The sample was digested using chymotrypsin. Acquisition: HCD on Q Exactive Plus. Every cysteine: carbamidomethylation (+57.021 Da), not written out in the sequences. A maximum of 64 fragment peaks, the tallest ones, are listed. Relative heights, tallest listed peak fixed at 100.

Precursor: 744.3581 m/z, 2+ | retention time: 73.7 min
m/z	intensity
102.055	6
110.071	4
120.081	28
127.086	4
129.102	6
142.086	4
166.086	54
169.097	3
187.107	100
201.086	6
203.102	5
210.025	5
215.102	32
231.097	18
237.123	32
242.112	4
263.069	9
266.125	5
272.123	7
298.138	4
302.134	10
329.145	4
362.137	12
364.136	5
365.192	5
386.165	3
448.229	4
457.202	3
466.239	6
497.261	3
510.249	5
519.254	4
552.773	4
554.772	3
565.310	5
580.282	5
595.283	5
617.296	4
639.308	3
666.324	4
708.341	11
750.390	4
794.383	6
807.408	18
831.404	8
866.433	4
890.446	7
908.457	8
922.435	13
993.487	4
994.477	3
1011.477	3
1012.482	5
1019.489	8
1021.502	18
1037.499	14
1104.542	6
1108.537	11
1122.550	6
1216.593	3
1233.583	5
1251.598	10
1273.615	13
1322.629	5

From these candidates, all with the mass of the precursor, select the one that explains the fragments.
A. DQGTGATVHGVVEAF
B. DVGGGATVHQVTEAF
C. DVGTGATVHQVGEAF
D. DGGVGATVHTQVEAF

It's B: DVGGGATVHQVTEAF.

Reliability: 0.99
Peak annotations: 102.055 [imm. E]; 110.071 [imm. H]; 120.081 [imm. F]; 166.086 [y1]; 187.107 [a2]; 201.086 [internal EA]; 203.102 [internal TE-CO]; 215.102 [b2]; 231.097 [internal TE]; 237.123 [y2]; 266.125 [internal HQ]; 272.123 [b3]; 302.134 [internal TEA]; 329.145 [b4]; 365.192 [internal VHQ]; 386.165 [b5]; 457.202 [b6]; 466.239 [internal TVHQ]; 552.773 [b12-H2O²⁺]; 617.296 [b13-H2O²⁺]; 639.308 [b8-H2O]; 794.383 [b9]; 831.404 [y7]; 922.435 [b10]; 1021.502 [b11]; 1104.542 [b12-H2O]; 1122.550 [b12]; 1216.593 [y12]; 1233.583 [b13-H2O]; 1251.598 [b13]; 1273.615 [y13]; 1322.629 [b14]